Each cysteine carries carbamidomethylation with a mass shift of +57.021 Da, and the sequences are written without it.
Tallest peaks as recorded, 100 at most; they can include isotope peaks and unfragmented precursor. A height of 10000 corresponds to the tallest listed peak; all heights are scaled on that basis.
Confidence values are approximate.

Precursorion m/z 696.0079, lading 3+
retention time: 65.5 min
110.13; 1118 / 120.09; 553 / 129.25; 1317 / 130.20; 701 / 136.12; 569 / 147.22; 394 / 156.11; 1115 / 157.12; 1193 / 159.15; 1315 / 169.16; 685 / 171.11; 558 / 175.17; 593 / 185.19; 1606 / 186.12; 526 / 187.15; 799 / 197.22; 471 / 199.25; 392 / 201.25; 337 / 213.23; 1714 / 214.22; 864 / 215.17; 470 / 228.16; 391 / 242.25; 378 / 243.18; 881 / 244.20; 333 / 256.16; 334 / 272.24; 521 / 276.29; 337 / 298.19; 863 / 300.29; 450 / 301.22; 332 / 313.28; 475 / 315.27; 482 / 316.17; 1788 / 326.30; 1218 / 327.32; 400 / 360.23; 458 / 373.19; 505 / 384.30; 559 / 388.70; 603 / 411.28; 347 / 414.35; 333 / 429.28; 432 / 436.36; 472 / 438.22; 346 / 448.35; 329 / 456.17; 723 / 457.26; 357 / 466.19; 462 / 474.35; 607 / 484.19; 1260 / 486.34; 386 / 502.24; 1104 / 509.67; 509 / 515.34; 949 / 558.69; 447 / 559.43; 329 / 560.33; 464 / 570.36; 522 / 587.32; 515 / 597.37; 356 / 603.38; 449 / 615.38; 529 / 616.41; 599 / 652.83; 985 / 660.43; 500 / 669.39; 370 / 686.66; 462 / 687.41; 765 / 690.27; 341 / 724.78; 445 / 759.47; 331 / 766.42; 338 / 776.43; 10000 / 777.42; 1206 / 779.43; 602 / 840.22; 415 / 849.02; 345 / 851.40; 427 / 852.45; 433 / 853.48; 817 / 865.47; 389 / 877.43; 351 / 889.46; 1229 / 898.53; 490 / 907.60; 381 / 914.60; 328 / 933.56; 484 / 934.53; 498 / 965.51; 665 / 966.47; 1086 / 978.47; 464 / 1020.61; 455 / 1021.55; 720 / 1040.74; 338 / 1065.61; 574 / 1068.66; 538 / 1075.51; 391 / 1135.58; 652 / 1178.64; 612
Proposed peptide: RLTQAVNDAVHNETFFSH (99%)
Modified residues: none
Elemental formula: C91H136N28O29
Error: -0.4 ppm
Explained intensity: 13%
Cleavages seen: 6 of 17
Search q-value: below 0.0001
Order taken from the database: R1-A5, N7-D8, A9-V10, H11-F16
Matched peaks:
- 110.13: imm H
- 120.09: imm F
- 129.25: a1
- 156.11: y1
- 243.18: y2
- 326.30: b6-H2O^2+
- 570.36: b5
- 669.39: b6
- 898.53: b8
- 966.47: b17^2+
- 1068.66: b10

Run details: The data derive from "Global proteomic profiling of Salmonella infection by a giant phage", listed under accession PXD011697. The sample: organism: Salmonella enterica serovar Typhimurium; material: cells; medium: M9CA medium with glucose. Protease: trypsin. The mass spectrometer was Orbitrap Fusion Lumos. Low-resolution MS/MS; allow 0.5 m/z on fragment masses.